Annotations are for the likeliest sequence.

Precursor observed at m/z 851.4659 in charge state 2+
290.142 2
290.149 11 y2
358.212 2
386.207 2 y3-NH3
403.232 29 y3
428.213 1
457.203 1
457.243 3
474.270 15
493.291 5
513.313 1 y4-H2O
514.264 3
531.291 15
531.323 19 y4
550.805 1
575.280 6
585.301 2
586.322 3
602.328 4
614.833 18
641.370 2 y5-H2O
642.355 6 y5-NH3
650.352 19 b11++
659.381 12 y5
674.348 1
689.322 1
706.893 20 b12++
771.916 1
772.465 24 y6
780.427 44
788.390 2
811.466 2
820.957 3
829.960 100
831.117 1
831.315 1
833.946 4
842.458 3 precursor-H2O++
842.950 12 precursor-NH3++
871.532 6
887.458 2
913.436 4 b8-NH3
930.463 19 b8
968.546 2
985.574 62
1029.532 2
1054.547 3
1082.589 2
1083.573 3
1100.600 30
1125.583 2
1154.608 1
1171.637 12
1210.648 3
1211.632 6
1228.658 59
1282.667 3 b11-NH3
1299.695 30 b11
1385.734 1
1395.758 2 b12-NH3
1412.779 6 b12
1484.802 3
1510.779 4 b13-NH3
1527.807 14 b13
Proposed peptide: LGLKEEEMLQKLDR, 0.90
Theoretical neutral mass: 1700.9131 Da; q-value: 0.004; Stretches of unproven order: L1-M8

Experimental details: The protease here was trypsin. Fragmentation was carried out by CID, with LTQ Orbitrap as the instrument.